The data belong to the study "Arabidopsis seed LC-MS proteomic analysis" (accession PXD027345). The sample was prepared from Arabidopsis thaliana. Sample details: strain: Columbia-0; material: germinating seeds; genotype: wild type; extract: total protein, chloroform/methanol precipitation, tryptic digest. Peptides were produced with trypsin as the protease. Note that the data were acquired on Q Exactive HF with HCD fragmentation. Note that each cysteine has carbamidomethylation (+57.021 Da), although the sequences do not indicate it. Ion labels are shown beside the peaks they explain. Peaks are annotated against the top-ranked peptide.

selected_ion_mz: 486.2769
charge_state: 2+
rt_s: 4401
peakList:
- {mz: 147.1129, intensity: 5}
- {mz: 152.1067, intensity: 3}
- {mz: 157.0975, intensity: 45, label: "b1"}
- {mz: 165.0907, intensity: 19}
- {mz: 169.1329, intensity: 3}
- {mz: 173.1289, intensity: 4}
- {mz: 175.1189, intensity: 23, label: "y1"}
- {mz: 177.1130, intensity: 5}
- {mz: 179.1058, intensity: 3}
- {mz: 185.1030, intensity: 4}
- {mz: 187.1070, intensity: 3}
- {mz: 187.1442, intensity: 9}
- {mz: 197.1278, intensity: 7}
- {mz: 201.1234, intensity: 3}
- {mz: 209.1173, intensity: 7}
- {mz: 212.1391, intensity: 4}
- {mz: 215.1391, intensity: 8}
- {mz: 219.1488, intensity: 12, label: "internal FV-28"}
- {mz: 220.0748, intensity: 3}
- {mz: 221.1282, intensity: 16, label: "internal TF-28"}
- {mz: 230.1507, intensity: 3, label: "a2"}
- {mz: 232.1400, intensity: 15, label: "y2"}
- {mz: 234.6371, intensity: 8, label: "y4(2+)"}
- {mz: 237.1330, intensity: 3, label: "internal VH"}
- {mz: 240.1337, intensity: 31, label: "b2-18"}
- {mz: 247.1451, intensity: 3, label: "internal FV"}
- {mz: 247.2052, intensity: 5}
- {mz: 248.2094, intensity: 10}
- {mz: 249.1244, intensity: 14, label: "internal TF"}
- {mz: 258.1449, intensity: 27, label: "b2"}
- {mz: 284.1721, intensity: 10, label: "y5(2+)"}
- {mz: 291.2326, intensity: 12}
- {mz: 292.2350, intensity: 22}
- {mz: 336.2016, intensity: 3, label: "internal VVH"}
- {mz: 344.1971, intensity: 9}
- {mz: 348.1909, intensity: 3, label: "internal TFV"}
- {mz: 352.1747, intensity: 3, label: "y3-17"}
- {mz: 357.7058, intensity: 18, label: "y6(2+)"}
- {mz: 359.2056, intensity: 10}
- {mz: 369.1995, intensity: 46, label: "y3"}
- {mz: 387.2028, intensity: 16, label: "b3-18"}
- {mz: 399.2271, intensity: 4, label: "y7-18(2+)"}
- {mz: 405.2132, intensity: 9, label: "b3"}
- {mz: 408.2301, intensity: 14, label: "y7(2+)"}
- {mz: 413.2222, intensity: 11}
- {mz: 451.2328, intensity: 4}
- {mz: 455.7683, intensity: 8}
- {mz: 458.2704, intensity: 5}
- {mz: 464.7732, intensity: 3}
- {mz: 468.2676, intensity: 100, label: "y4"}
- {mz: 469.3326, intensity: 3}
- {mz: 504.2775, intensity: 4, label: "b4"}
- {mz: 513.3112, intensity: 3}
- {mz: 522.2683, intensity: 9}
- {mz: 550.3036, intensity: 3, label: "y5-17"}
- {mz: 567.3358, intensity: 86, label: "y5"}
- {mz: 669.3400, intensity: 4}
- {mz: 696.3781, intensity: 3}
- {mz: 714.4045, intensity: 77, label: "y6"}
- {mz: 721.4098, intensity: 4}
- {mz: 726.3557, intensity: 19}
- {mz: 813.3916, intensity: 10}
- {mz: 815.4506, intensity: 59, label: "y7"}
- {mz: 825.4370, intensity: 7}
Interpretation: (carb)-LTFVVHGR [very likely, 90%]
Modifications: carbamylation on the N-terminus | Theoretical neutral mass: 970.5348 Da | Share of listed intensity explained: 72% | Backbone bonds with an ion: 7 of 7 | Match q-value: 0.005 | Neutral mass: 970.539 Da | Residues the ladder does not order: none